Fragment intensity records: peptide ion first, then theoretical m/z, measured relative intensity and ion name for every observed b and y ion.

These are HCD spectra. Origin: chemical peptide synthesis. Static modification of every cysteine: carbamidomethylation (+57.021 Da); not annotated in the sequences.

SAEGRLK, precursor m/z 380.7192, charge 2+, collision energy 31
147.1128 → 0.13 (y1)
159.0764 → 0.38 (b2)
237.1634 → 0.02 (y4++)
260.1969 → 0.02 (y2)
288.1190 → 0.01 (b3)
301.6847 → 0.06 (y5++)
337.2032 → 0.21 (y6++)
416.2980 → 0.02 (y3)
473.3195 → 0.48 (y4)
501.2416 → 0.05 (b5)
602.3621 → 1.00 (y5)
614.3256 → 0.02 (b6)
673.3992 → 0.16 (y6)

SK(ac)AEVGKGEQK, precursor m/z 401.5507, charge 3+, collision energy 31
147.1128 → 0.46 (y1)
258.1448 → 1.00 (b2)
275.1714 → 0.26 (y2)
295.1689 → 0.03 (y5++)
323.6796 → 0.16 (y6++)
329.1819 → 0.35 (b3)
373.2138 → 0.45 (y7++)
437.7351 → 0.17 (y8++)
458.2245 → 0.17 (b4)
461.2354 → 0.69 (y4)
464.7404 → 0.04 (b9++)
473.2536 → 0.78 (y9++)
558.3064 → 0.16 (y10++)
589.3304 → 0.15 (y5)
646.3519 → 0.97 (y6)
745.4203 → 0.67 (y7)
874.4629 → 0.15 (y8)
945.5000 → 0.07 (y9)

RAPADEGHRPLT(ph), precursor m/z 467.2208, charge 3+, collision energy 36
163.1028 → 0.01 (b3++)
228.1455 → 0.32 (b2)
256.1348 → 0.02 (b5++)
313.1159 → 0.01 (y2)
396.2354 → 0.28 (b4)
410.1687 → 0.03 (y3)
417.6963 → 0.03 (b8++)
445.2000 → 0.03 (y7++)
495.7468 → 0.17 (b9++)
511.2623 → 1.00 (b5)
544.2732 → 0.03 (b10++)
566.2698 → 0.02 (y4)
600.8152 → 0.04 (b11++)
640.3049 → 0.10 (b6)
697.3264 → 0.17 (b7)
834.3853 → 0.02 (b8)

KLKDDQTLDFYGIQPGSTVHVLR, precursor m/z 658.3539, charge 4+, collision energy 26
175.1190 → 0.07 (y1)
242.1537 → 0.06 (y6+++)
242.1863 → 0.06 (b2)
288.2030 → 0.08 (y2)
362.7269 → 0.02 (y6++)
387.2714 → 0.05 (y3)
415.2243 → 0.06 (b7++)
434.7536 → 0.04 (y8++)
471.7664 → 0.11 (b8++)
476.2649 → 0.14 (y13+++)
483.2800 → 1.00 (y9++)
524.3303 → 0.15 (y4)
529.2798 → 0.48 (b9++)
547.3093 → 0.16 (y10++)
600.3351 → 0.05 (b5)
601.3247 → 0.03 (y16+++)
602.8140 → 0.21 (b10++)
603.8513 → 0.09 (y11++)
623.3987 → 0.04 (y5)
632.3621 → 0.62 (y12++)
684.3457 → 0.19 (b11++)
712.8564 → 0.24 (b12++)
713.8937 → 0.53 (y13++)
728.3937 → 0.05 (b6)
769.3985 → 0.18 (b13++)
787.4279 → 0.21 (y14++)
819.4322 → 0.05 (b22+++)
829.4414 → 0.09 (b7)
833.4278 → 0.10 (b14++)
834.7711 → 0.04 (y22+++)
844.9414 → 0.24 (y15++)
868.4999 → 0.08 (y8)
901.4834 → 0.08 (y16++)
942.5255 → 0.06 (b8)
965.5527 → 0.90 (y9)
1057.5524 → 0.13 (b9)
1093.6113 → 0.08 (y10)
1204.6208 → 0.03 (b10)

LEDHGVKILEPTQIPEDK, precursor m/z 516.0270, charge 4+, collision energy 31
147.1128 → 0.06 (y1)
243.1339 → 0.07 (b2)
244.6212 → 0.17 (y4++)
262.1397 → 0.31 (y2)
358.1609 → 0.01 (b3)
391.1823 → 0.06 (y3)
411.2276 → 0.06 (b11+++)
444.9101 → 0.05 (b12+++)
446.7480 → 0.03 (b8++)
488.2351 → 1.00 (y4)
495.2198 → 0.02 (b4)
503.2900 → 0.01 (b9++)
567.8113 → 0.16 (b10++)
601.3192 → 0.21 (y5)
616.3377 → 0.06 (b11++)
651.3097 → 0.09 (b6)
666.8615 → 0.11 (b12++)
729.3777 → 0.05 (y6)
730.8908 → 0.11 (b13++)
779.4046 → 0.04 (b7)
892.4887 → 0.05 (b8)
1005.5728 → 0.03 (b9)
1134.6154 → 0.09 (b10)